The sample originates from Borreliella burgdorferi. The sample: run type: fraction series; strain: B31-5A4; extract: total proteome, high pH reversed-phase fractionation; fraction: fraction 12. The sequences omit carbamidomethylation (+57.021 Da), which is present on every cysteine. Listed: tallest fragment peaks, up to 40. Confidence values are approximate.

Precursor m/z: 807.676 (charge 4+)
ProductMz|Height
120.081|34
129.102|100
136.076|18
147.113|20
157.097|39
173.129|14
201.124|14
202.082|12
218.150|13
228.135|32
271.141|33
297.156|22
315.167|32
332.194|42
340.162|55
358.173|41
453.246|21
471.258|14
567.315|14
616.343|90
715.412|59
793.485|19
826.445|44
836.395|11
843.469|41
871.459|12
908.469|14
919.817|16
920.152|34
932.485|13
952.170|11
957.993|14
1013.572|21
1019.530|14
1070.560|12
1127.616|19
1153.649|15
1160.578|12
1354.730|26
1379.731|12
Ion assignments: no assignments
Leading candidate: no confident match